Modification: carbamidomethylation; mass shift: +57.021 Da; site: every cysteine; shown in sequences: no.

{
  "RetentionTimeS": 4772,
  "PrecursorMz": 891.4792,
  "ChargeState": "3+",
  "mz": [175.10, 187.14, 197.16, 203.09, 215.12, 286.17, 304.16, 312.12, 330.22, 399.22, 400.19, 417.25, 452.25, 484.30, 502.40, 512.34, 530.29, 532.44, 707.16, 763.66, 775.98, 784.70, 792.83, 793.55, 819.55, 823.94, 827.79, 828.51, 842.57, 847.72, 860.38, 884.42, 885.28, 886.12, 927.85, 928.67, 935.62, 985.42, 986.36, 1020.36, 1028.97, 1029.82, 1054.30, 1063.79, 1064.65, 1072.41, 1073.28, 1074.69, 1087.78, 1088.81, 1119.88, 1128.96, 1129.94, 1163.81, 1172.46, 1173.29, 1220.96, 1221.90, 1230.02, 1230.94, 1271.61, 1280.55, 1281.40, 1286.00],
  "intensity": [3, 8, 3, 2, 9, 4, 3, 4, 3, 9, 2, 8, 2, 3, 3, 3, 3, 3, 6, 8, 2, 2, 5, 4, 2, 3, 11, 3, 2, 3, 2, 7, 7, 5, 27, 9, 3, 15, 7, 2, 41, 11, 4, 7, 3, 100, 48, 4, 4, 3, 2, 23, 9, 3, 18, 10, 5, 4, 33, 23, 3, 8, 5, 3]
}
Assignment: LTDSLSSDSLQLSQLTGSVAQRPLR
Reliability: secure, 99%
Modifications: none
Calculated monoisotopic mass: 2671.4141 Da
Intensity explained: 57%
Protein: Alveolin domain containing intermediate filament IMC5 (ALV11, S8EX64)
Residues: 70-94
Species: Toxoplasma gondii
Order taken from the database: L1-T2, S9-L10, S13-L24
Assignments:
mz,ion
175.10,y1
707.16,y13 2+
763.66,y14 2+
827.79,y15 2+
927.85,y17 2+
985.42,y18 2+
1028.97,y19 2+
1072.41,y20 2+
1128.96,y21 2+
1172.46,y22 2+
1230.02,y23 2+
215.12,b2
330.22,b3
417.25,b4
530.29,b5
197.16,b2-H2O
312.12,b3-H2O
399.22,b4-H2O
512.34,b5-H2O
187.14,a2
400.19,b4-H2O isotope

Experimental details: Origin (species): Toxoplasma gondii. The proteins underwent trypsin digestion. Acquisition instrument: Orbitrap Eclipse. MS2 resolution: low (0.5 m/z tolerance).